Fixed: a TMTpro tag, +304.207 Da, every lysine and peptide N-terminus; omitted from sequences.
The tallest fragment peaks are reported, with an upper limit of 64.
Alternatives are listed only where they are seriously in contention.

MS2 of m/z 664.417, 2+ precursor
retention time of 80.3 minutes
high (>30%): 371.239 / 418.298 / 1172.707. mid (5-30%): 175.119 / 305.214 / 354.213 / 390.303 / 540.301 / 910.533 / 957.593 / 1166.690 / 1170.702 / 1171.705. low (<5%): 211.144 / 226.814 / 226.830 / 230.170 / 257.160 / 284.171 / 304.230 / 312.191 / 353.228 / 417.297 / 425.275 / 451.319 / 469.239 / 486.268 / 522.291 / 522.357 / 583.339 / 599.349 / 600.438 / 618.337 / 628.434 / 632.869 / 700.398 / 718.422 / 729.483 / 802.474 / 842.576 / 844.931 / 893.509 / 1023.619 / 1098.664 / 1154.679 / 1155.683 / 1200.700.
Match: LPLTLDPVR (0.99)
Calculated mass: 1326.8196 Da
Intensity explained: 70%
Bond coverage: 6 of 8
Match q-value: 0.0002
Neutral mass: 1326.819 Da
Order not shown by the fragments: P2-L3, P7-V8
Fragment assignments: 175.119 (y1), 371.239 (y3), 486.268 (y4), 599.349 (y5), 700.398 (y6), 910.533 (y8), 418.298 (b1), 628.434 (b3), 729.483 (b4), 957.593 (b6), 257.160 (y2-NH3), 353.228 (y3-H2O), 354.213 (y3-NH3), 469.239 (y4-NH3), 893.509 (y8-NH3), 390.303 (a1), 600.438 (a3), 211.144 (internal PL), 312.191 (internal PLT), 425.275 (internal PLTL), 540.301 (internal PLTLD), 305.214 (whole tag)

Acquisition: The proteins had been digested by trypsin. The instrument was Orbitrap Fusion Lumos.